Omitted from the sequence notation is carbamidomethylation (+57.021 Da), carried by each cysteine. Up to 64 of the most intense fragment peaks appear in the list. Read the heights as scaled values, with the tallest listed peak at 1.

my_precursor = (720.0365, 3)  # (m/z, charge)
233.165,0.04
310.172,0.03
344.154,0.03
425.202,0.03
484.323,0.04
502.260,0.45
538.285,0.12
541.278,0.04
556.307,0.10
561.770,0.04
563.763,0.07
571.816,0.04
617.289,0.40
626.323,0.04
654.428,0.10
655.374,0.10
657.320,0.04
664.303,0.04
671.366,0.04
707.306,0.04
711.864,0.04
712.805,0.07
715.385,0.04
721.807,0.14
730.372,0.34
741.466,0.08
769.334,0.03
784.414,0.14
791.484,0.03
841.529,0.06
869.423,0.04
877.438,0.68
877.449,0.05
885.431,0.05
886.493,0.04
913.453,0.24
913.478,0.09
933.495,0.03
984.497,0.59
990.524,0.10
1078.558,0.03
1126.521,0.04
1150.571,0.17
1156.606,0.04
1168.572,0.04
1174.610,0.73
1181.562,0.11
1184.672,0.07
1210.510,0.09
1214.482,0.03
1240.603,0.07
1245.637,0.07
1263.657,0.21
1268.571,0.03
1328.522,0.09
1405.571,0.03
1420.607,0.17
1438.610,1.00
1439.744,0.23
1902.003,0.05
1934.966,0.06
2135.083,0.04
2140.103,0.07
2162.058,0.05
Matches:
- NQK(+86.04)VVEEAPSIFLDPETR (0.40)
Measured neutral mass: 2157.088 Da
What each peak is:
1174.610: y10+
877.438: y7+
984.497: b8+
502.260: y4+
617.289: y5+
730.372: y6+
913.453: b7+
1263.657: b11-H2O+
1150.571: b10-H2O+
784.414: b6+
655.374: b5+
990.524: y8+
556.307: b4+
1245.637: y11+
877.449: b15++
541.278: b9++
1168.572: b10+
1156.606: y10-H2O+

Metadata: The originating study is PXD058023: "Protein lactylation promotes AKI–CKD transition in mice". Source organism: Mus musculus. Sample conditions: material: kidney. Peptides were generated by digestion with trypsin. Spectrometer: timsTOF Pro. Fragments with a clear isotope pattern were recalculated as singly charged ions.